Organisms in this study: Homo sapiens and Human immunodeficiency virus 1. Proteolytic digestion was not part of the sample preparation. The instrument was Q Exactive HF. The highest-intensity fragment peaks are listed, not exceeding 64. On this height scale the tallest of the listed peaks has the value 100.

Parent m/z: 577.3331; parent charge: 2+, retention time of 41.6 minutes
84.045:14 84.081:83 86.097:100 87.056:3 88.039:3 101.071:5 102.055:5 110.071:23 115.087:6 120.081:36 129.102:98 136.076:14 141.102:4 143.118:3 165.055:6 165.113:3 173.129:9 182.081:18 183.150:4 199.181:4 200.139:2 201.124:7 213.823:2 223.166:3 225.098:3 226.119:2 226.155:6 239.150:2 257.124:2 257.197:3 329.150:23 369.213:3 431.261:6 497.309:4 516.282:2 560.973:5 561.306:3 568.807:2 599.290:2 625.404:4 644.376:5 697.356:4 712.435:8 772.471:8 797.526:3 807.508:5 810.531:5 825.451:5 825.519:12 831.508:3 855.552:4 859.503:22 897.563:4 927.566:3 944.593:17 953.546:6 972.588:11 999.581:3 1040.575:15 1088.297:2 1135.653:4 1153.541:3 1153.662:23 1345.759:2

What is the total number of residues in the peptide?
It contains 10 residues.

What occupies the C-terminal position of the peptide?
Y = tyrosine.

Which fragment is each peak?
immonium K-NH3 at 84.081 | immonium L/I at 86.097 | immonium F at 120.081 | immonium Y at 136.076 | a2 at 173.129 | y1 at 182.081 | b2 at 201.124 | y2 at 329.150 | internal PTGL at 369.213 | internal PTGLF at 516.282 | y6 at 697.356 | b7 at 712.435 | a8 at 797.526 | b8-H2O at 807.508 | y7 at 825.451 | b8 at 825.519 | a9 at 944.593 | y8 at 953.546 | b9 at 972.588 | y9 at 1040.575 | prec at 1153.662

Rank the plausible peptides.
ISKKPTGLFY [0.99]

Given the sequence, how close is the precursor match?
The expected m/z is 577.3344, making the error -2.3 ppm.

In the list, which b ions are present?
b2, b7, b8 and b9.

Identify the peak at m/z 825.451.
What appears at m/z 825.451 is y7, namely the last 7 residues (KPTGLFY), charge 1+.

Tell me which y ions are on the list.
y1, y2, y6, y7, y8 and y9.